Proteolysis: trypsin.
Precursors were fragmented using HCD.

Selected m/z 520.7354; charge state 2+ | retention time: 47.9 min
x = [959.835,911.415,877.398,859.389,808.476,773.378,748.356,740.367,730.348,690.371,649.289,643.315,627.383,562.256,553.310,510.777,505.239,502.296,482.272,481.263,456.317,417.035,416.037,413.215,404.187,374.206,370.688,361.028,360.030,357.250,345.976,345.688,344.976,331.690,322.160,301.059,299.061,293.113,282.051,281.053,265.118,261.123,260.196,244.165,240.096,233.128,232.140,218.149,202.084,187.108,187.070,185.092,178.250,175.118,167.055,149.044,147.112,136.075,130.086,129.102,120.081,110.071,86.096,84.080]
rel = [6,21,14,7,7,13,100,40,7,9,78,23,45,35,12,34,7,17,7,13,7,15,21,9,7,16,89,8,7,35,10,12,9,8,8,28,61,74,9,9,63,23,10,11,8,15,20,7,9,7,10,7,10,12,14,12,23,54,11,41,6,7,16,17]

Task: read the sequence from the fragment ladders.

In neutral form, the 2+ precursor at m/z 520.7354 has a mass of 1039.456 Da.

y ladder from the C-terminus, baseline water + proton = 19.018:
y1 175.118: +156.100 = R
y2 232.140: +57.022 = G
y4 404.187: +172.047 = maybe D + G; order not shown
y5 505.239: +101.052 = T
y6 562.256: +57.017 = G
y7 649.289: +87.033 = S
y8 748.356: +99.067 = V
y9 877.398: +129.042 = E
From: last y ion; to: whole peptide (MH+); difference: 163.07 = Y

Combined: YEVSGT(172.047 Da)GR. These steps give only the mass of each gap.

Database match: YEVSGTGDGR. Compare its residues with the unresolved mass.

- GD: calculated 172.048, observed 172.047
Total: 1039.457 Da calculated, 1039.456 Da from the precursor.

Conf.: 0.99
Assignments:
136.075 imm. Y
175.118 y1
232.140 y2
265.118 a2
293.113 b2
404.187 y4
505.239 y5
562.256 y6
649.289 y7
730.348 y8-H2O
748.356 y8
859.389 y9-H2O
877.398 y9